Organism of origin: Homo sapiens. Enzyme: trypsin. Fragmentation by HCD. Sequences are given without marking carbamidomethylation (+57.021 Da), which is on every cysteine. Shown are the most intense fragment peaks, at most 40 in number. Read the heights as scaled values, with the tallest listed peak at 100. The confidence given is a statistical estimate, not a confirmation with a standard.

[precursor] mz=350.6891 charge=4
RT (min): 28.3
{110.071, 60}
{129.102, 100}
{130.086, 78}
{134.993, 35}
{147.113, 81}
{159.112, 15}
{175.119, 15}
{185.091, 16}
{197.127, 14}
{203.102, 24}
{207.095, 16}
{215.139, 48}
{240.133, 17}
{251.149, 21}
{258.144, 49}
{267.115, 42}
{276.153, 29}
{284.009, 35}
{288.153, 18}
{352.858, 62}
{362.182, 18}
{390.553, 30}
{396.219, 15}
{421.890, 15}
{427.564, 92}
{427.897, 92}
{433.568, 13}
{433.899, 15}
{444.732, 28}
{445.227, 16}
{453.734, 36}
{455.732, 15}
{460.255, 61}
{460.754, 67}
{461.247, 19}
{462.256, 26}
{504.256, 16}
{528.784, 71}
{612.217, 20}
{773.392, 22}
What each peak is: 147.11 (y1+ +K), 276.15 (y2+ +E), 462.26 (y4+ +SV), 460.26 (y8++), 528.78 (y9++ +H), 352.86 (y9+++), 390.55 (y10+++ +L), 433.57 (y11+++ +E), 129.10 (y1-H2O+), 130.09 (y1-NH3+), 258.14 (y2-H2O+), 445.23 (y4-NH3+), 504.26 (b9-H2O++), 203.10 (a2+), 251.15 (int(LH)), 110.07 (imm. H), 433.90 (y11+++ isotope), 460.75 (y8++ isotope)
Proposed sequence: TELHGRMISVEK
Est. probability: 99%
PTMs: none
Chemical formula: C59H102N18O19S
Share of listed intensity explained: 56%
Cleavages seen: 7 of 11
Protein: Scaffold attachment factor B2 (SAFB2, Q14151)
Residues: 471-482
Species: Homo sapiens